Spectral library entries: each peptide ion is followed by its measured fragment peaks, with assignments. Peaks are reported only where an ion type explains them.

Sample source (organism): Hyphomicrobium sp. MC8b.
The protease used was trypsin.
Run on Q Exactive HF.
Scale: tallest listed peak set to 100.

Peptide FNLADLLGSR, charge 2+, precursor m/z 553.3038
86.097 (I=28) (imm L/I)
88.039 (I=2) (imm D)
112.087 (I=2) (imm R-NH3)
120.081 (I=100) (imm F)
157.133 (I=1) (internal LA-CO)
158.092 (I=8) (y1-NH3)
175.119 (I=12) (y1)
185.129 (I=1) (internal LA)
200.139 (I=6) (internal NL-CO)
201.123 (I=6) (internal DL-CO)
228.134 (I=4) (internal NL)
229.118 (I=4) (internal DL)
234.123 (I=7) (a2)
245.092 (I=19) (b2-NH3)
262.118 (I=61) (b2)
299.172 (I=1) (internal NLA)
300.153 (I=9) (internal LAD)
302.146 (I=9) (y3-NH3)
319.172 (I=12) (y3)
358.173 (I=2) (b3-NH3)
375.202 (I=7) (b3)
413.240 (I=4) (internal LADL)
415.230 (I=2) (y4-NH3)
432.256 (I=15) (y4)
545.340 (I=44) (y5)
642.353 (I=1) (y6-H2O)
643.338 (I=4) (y6-NH3)
660.367 (I=36) (y6)
731.405 (I=38) (y7)
844.488 (I=26) (y8)
941.506 (I=2) (y9-NH3)
958.529 (I=7) (y9)
ID confidence: 98%

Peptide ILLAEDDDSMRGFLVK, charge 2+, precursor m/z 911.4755
129.102 (I=46) (y1-H2O)
130.086 (I=11) (y1-NH3)
147.112 (I=23) (y1)
157.133 (I=7) (internal LA-CO)
185.129 (I=11) (internal LA)
199.180 (I=82) (a2)
201.087 (I=5) (internal AE)
227.175 (I=100) (b2)
246.181 (I=7) (y2)
298.211 (I=5) (internal LLA)
314.171 (I=9) (internal LAE)
340.259 (I=19) (b3)
563.353 (I=6) (y5)
798.391 (I=8) (y14++)
937.533 (I=26) (y8)
1052.551 (I=22) (y9)
1167.581 (I=9) (y10)
1282.604 (I=28) (y11)
1393.629 (I=7) (y12-H2O)
1411.635 (I=39) (y12)
1463.673 (I=6) (b13)
1465.672 (I=7) (y13-NH3)
1482.684 (I=43) (y13)
1577.760 (I=9) (y14-H2O)
1595.758 (I=27) (y14)
ID confidence: 99%